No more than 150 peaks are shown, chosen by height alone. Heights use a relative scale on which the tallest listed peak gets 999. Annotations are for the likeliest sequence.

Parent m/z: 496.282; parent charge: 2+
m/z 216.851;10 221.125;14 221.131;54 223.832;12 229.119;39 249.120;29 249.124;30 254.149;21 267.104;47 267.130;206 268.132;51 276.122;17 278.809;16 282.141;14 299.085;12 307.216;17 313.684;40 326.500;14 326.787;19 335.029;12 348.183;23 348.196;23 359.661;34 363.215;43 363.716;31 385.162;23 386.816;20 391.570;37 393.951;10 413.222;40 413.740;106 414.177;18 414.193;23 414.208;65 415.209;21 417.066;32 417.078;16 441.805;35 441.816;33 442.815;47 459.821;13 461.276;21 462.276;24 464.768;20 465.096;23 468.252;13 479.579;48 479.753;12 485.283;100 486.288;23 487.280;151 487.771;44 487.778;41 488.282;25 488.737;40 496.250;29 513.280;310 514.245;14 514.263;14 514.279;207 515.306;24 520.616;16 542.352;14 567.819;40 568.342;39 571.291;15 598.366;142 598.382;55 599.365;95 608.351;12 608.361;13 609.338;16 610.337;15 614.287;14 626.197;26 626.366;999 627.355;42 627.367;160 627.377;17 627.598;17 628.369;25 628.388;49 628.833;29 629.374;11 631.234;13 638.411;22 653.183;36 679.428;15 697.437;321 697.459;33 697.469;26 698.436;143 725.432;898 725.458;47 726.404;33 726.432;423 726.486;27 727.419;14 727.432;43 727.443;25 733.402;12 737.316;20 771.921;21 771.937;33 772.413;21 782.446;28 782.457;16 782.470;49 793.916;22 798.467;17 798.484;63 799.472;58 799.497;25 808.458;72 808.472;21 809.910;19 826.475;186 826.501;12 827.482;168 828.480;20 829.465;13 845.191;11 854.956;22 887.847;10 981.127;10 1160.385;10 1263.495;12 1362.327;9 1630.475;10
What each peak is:
229.119  internal EV
249.124  y_2-H2O
267.130  y_2
268.132  y_2 13C
313.684  b_6++
348.196  y_3-H2O
363.215  b_7++
363.716  b_7++ 13C
413.740  b_8++
414.208  b_4
415.209  b_4 13C
461.276  y_4-H2O
485.283  a_5
486.288  a_5 13C
487.280  p-H2O++
487.771  p-NH3++
487.778  p-H2O++ 13C
488.282  p-H2O++ 13C2
513.280  b_5
514.279  b_5 13C
598.366  a_6
599.365  a_6 13C
608.351  b_6-H2O
609.338  b_6-NH3
626.366  b_6
627.367  b_6 13C
628.369  b_6 13C2
629.374  b_6 13C3
697.437  a_7
698.436  a_7 13C
725.432  b_7
726.432  b_7 13C
727.432  b_7 13C2
798.484  a_8
808.472  b_8-H2O
826.475  b_8
827.482  b_8 13C
828.480  b_8 13C2
Candidate sequences: {"RGAEVLVTF": 0.95}
Modifications: none
Calculated mass: 990.5498 Da
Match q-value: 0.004
Source protein: Polycomb protein SCMH1 (Scmh1, Q8K214)
Location: 193-201
Species: Mus musculus
Neutral mass: 990.549 Da

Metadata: Species sampled: Mus musculus. Sample conditions: material: plasma; extract: endogenous peptide extract. No protease step here; the peptides were measured undigested. Analysis was carried out on timsTOF HT.